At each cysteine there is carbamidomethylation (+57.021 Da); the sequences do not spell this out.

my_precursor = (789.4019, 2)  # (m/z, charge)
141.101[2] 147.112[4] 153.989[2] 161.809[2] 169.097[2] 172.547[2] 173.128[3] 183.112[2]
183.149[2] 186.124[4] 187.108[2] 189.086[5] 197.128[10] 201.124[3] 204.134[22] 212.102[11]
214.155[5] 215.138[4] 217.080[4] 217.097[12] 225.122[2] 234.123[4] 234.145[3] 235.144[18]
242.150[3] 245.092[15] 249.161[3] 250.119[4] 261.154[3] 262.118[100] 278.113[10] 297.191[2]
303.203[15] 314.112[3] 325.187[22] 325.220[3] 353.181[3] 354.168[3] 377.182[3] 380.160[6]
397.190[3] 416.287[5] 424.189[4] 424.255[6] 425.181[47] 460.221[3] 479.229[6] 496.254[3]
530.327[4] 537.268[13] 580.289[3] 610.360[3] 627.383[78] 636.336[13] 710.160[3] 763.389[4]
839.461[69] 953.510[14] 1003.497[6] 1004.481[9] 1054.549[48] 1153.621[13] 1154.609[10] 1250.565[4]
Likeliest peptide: FNYVTNPDPNLVGK
Confidence in the match: 99%
Calculated monoisotopic mass: 1576.7886 Da
Bond coverage: 11 of 13
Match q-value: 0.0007
Source protein: MCP methyl chemotaxis protein (mcp, Q6MKA4)
Residues: 234-247
Organism: Bdellovibrio bacteriovorus
Interpreted peaks: y1 147.112 | int VT-CO 173.128 | int VT-H2O 183.112 | y2-H2O 186.124 | y2-NH3 187.108 | int VT 201.124 | y2 204.134 | int NP 212.102 | a2 234.123 | b2-NH3 245.092 | int NY-CO 250.119 | b2 262.118 | int NY 278.113 | y3 303.203 | int PNL 325.187 | int NYV 377.182 | a3 397.190 | y4 416.287 | int PNLV 424.255 | b3 425.181 | y5 530.327 | int PDPNL 537.268 | y6-NH3 610.360 | y6 627.383 | int PDPNLV 636.336 | y8 839.461 | y9 953.510 | y10 1054.549 | y11 1153.621

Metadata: The sample was digested using trypsin. Precursors were fragmented using HCD.